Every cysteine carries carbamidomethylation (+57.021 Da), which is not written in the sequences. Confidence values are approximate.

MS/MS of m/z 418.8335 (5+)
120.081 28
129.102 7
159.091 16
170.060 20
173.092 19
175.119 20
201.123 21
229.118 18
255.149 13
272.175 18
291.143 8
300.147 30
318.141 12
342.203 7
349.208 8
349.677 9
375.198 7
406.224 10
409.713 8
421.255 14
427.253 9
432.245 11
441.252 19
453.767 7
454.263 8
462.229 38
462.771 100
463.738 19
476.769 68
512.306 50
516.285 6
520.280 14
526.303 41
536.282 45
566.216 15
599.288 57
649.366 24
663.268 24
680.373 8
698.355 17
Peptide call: RLEAARPSAVLDLVHSAER [secure, 99%]
PTMs: none; Monoisotopic mass: 2089.1392 Da; Bond coverage: 11 of 18; Protein's organism: Homo sapiens; Precursor neutral mass: 2089.131 Da; Order taken from the database: R1-R6, P7-S8, A17-E18
Peaks accounted for: y1 = 175.119, y3 = 375.198, y4 = 462.229, y5 = 599.288, y5^2 = 300.147, y6 = 698.355, y7^2 = 406.224, y8^2 = 463.738, y9^2 = 520.280, b6^2 = 349.208, b8^2 = 441.252, b9^2 = 476.769, b10^2 = 526.303, y5-H2O^2 = 291.143, b8-H2O^2 = 432.245, LD-CO internal = 201.123, LD internal = 229.118, LDL internal = 342.203

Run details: The sample analysed here came from Homo sapiens. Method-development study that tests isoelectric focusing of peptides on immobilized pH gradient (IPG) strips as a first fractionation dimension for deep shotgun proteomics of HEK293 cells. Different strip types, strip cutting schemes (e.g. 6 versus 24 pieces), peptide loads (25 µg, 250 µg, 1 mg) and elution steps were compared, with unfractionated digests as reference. Recorded for this sample: run type: fraction series; strain: HEK293; material: cells; dose: 250 µg peptide; fraction: 06. The peptides result from digestion with trypsin. Fragmented by HCD.